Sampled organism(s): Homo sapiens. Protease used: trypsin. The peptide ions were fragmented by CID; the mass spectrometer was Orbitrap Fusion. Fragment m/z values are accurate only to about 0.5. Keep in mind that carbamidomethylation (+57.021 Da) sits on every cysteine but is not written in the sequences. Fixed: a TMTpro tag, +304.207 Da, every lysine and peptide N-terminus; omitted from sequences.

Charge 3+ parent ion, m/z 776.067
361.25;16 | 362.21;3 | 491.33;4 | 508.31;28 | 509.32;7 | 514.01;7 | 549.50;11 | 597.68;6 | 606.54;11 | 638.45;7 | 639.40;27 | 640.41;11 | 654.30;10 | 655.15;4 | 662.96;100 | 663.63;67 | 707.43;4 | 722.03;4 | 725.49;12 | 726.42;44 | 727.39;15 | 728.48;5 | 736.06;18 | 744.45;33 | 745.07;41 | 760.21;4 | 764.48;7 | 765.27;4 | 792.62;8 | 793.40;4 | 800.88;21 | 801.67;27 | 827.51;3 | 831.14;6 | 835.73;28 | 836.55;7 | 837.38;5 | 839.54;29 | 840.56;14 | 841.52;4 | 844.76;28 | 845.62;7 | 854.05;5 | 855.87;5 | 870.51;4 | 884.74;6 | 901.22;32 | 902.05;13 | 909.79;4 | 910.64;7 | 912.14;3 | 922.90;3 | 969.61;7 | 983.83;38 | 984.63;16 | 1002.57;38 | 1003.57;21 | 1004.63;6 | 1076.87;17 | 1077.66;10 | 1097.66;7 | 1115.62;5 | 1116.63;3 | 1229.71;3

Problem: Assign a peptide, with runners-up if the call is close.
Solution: WFSPFGANLYLSMFWR
Probability: 99%
Runners-up: -

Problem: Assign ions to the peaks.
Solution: 361.25 y(2); 508.31 y(3); 639.40 y(4); 726.42 y(5); 839.54 y(6); 1002.57 y(7); 1115.62 y(8); 1229.71 y(9); 801.67 y(13)^2; 638.45 b(2); 725.49 b(3); 969.61 b(5); 1097.66 b(7); 662.96 b(9)^2; 744.45 b(10)^2; 800.88 b(11)^2; 844.76 b(12)^2; 983.83 b(14)^2; 1076.87 b(15)^2; 707.43 b(3)-H2O; 835.73 b(12)-H2O^2; 901.22 b(13)-H2O^2; 549.50 y(8)-H2O^2 or b(7)^2; 606.54 b(8)^2 or y(9)-H2O^2; 362.21 y(2) 13C; 509.32 y(3) 13C; 640.41 y(4) 13C; 727.39 y(5) 13C; 840.56 y(6) 13C; 1003.57 y(7) 13C; 1116.63 y(8) 13C